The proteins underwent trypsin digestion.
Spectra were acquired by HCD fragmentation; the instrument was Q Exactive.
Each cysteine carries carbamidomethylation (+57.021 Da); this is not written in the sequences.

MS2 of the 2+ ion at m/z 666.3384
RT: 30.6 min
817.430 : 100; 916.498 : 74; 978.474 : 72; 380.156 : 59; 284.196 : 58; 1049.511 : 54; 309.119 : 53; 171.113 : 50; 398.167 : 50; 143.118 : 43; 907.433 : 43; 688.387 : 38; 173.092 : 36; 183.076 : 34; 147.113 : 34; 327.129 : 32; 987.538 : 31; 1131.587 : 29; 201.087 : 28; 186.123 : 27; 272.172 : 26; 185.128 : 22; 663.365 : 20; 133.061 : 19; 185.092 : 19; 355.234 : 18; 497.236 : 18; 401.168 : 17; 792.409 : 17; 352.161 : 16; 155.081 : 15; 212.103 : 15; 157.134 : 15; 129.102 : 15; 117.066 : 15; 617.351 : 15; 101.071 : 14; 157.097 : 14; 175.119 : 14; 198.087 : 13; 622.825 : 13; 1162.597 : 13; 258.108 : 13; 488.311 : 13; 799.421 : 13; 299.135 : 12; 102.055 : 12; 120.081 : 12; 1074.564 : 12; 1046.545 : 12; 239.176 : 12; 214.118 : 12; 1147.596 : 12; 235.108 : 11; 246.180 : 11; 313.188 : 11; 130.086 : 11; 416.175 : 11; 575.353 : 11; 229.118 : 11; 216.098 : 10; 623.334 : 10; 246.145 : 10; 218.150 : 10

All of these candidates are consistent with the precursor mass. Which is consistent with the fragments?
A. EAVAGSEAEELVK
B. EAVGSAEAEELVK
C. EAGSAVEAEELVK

Answer C: EAGSAVEAEELVK.

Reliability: firm, 99%
Identified fragments:
mz,ion
147.113,y1
246.180,y2
488.311,y4
617.351,y5
688.387,y6
817.430,y7
916.498,y8
987.538,y9
1074.564,y10
1131.587,y11
201.087,b2
258.108,b3
416.175,b5
129.102,y1-H2O
130.086,y1-NH3
799.421,y7-H2O
183.076,b2-H2O
327.129,b4-H2O
398.167,b5-H2O
497.236,b6-H2O
102.055,a1
173.092,a2
198.087,AGS-H2O internal
216.098,AGS internal
Further peaks fit a co-eluting peptide: GILAADESTGSIAK (2+), giving b2 171.113, y2 218.150, b3 284.196, b4 355.234, y7 663.365, y8 792.409, y9 907.433, y10 978.474, y11 1049.511, y12 1162.597